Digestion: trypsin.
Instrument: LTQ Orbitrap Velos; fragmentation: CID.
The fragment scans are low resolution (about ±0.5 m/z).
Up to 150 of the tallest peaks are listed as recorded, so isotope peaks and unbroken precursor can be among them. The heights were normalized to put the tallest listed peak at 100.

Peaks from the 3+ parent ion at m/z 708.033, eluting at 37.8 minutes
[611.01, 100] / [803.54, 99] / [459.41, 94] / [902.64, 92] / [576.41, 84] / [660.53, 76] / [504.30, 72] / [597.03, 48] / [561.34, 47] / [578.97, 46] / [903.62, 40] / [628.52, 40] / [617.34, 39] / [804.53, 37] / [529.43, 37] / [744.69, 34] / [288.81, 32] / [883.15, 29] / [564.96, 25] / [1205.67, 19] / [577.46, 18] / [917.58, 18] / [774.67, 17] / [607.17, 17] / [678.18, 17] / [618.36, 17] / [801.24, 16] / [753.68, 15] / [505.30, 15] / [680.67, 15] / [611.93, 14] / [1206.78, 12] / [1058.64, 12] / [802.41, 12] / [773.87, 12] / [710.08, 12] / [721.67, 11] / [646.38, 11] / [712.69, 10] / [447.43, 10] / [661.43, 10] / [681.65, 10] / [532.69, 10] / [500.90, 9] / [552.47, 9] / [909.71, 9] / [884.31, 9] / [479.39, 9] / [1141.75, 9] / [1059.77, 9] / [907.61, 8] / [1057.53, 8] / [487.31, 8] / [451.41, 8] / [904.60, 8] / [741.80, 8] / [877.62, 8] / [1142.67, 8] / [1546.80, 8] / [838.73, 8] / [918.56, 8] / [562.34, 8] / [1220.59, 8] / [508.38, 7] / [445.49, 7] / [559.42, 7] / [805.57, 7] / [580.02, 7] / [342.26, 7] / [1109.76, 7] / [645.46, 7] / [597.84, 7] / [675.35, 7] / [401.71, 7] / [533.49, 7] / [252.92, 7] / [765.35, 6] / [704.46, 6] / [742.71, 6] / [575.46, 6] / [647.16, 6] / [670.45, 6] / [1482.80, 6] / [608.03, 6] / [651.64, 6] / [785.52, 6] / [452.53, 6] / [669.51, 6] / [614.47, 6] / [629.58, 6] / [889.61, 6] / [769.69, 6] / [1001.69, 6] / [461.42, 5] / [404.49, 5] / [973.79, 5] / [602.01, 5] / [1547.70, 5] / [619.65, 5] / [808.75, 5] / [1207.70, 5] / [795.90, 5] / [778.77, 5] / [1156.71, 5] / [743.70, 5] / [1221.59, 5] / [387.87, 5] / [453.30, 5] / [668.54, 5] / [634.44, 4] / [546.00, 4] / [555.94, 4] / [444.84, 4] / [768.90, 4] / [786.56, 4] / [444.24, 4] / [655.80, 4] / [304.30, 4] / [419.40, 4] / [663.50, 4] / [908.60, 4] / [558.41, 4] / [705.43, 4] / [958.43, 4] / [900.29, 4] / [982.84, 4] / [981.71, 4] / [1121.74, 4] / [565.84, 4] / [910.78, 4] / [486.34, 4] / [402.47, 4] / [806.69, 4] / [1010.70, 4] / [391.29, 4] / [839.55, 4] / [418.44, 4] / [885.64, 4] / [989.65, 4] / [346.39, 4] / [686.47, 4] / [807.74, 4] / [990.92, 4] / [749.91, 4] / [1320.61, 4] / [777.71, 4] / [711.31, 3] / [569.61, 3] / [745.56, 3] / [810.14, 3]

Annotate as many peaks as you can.
b8++ = 611.01; y8 = 803.54; b5++ = 459.41; y9 = 902.64; b2 = 576.41; b9++ = 660.53; y5 = 504.30; b7++ = 561.34; y9 M+1 = 903.62; y6 = 617.34; y8 M+1 = 804.53; b11-H2O++ = 744.69; b2++ = 288.81; y12 = 1205.67; b2 M+1 = 577.46; b5 or b15++ = 917.58; y6 M+1 = 618.36; b12-H2O++ = 801.24; b11++ = 753.68; y5 M+1 = 505.30; y12 M+1 = 1206.78; y11 = 1058.64; y15++ = 773.87; b10++ = 710.08; y4 = 447.43; b6++ = 532.69; y11 M+1 = 1059.77; y5-NH3 = 487.31; y15 = 1546.80; b8 = 1220.59; a3 = 645.46; y7 = 704.46; y10 = 1001.69; b1 = 461.42; y15 M+1 = 1547.70; b8 M+1 = 1221.59; b2-H2O = 558.41; y5-H2O = 486.34; y13 = 1320.61

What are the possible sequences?
[iTRAQ8plex]-RDPEDM[Oxidation]GVVVSLGTGNR
Confidence: 0.99

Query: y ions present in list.
y4, y5, y6, y7, y8, y9, y10, y11, y12, y13 and y15.

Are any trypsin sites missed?
1 altogether: after R1.